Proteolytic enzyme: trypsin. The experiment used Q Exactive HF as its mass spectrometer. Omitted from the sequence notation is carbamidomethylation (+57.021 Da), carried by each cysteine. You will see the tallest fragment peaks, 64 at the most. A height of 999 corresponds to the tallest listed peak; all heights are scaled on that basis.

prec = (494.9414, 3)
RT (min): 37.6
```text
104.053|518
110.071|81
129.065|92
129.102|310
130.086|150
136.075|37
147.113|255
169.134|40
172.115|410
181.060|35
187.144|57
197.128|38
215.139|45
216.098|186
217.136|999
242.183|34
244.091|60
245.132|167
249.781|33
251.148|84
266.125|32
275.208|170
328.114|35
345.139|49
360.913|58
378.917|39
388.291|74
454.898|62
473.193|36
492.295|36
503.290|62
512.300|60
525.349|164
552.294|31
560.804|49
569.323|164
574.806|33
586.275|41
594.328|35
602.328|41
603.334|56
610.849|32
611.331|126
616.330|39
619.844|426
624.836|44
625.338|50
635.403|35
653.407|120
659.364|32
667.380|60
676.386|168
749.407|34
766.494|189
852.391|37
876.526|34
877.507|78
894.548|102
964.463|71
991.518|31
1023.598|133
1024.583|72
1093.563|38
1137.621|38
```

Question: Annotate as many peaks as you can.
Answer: 217.136: a2, 104.053: immonium M, 619.844: y10^2, 129.102: y1-H2O, 147.113: y1, 766.494: y6, 216.098: int TN, 275.208: y2, 676.386: y11^2, 245.132: b2, 525.349: y4, 569.323: y9^2, 130.086: y1-NH3, 1023.598: y8, 611.331: y10-NH3^2, 653.407: y5, 894.548: y7, 251.148: int HL, 110.071: immonium H, 388.291: y3, 503.290: y8-H2O^2, 244.091: int NE, 512.300: y8^2, 667.380: y11-H2O^2, 187.144: int LT-CO, 560.804: y9-NH3^2, 345.139: int TNE, 215.139: int LT, 1137.621: y9, 197.128: int LT-H2O, 492.295: int LQHL, 266.125: int QH

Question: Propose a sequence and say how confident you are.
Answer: MLTNEQLQHLKK (99%)

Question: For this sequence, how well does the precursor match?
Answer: From the calculated m/z, 494.9414, an error of 0.0 ppm follows.